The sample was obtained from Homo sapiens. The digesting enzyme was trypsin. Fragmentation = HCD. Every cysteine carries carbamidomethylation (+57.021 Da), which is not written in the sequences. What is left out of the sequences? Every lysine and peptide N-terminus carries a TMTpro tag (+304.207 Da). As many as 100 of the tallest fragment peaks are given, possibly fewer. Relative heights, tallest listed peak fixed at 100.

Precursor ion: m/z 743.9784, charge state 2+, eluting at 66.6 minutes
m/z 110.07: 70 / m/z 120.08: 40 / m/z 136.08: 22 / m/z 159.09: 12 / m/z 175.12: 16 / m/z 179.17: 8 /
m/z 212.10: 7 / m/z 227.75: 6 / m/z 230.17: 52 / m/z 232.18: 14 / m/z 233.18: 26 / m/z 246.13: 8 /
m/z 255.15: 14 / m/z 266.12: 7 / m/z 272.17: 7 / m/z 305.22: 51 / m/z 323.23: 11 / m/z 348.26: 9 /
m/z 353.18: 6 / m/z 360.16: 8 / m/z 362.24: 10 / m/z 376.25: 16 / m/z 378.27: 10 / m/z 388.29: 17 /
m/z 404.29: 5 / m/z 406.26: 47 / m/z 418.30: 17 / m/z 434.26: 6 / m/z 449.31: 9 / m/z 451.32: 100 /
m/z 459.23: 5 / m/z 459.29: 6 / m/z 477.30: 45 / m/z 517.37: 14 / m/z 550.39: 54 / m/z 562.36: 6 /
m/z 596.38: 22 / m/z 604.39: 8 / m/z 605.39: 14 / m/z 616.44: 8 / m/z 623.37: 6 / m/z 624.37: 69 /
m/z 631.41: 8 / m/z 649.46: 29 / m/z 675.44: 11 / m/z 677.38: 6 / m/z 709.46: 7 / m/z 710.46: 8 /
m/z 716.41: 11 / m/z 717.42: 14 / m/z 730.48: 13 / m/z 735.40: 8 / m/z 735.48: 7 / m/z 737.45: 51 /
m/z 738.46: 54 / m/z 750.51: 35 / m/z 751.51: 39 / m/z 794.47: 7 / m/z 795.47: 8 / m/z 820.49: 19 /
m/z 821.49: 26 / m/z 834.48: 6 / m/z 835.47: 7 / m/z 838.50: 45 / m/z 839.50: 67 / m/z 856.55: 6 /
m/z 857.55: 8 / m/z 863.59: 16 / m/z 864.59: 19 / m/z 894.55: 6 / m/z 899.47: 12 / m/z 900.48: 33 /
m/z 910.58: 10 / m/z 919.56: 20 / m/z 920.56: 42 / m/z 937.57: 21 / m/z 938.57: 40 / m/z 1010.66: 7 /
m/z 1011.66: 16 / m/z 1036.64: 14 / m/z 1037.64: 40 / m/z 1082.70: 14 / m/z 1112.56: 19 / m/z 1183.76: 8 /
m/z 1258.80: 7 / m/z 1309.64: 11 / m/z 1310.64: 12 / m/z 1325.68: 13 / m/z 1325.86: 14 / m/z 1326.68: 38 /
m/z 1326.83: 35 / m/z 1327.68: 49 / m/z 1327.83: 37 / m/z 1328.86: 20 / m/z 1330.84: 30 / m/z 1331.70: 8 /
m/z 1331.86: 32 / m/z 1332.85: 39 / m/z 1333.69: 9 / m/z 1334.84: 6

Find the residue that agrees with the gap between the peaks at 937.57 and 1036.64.
They sit 99.07 apart, and that matches valine (V) (residue mass 99.07).

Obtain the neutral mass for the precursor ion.
Taking the proton mass 1.00728 off the m/z and then multiplying by 2 gives 1485.942 Da.

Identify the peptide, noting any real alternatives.
TAFLTVVK (0.99)

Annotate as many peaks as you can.
120.08 imm F; 305.22 cleaved tag; 378.27 a1+; 406.26 b1+; 449.31 a2+; 451.32 y1+; 459.29 b2-H2O+; 477.30 b2+; 550.39 y2+; 596.38 a3+; 624.37 b3+; 649.46 y3+; 737.45 b4+; 750.51 y4+; 820.49 b5-H2O+; 838.50 b5+; 863.59 y5+; 919.56 b6-H2O+; 937.57 b6+; 1010.66 y6+; 1036.64 b7+

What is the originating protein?
Calmodulin-regulated spectrin-associated protein 2 (CAMSAP2, Q08AD1), residues 796 to 803.

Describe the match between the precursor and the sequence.
The calculated value is m/z 743.9781, and the resulting error is +0.4 ppm.

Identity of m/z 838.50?
m/z 838.50 is assigned as b5+, that is, the first 5 residues (TAFLT), charge 1+.

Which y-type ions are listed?
y1, y2, y3, y4, y5 and y6.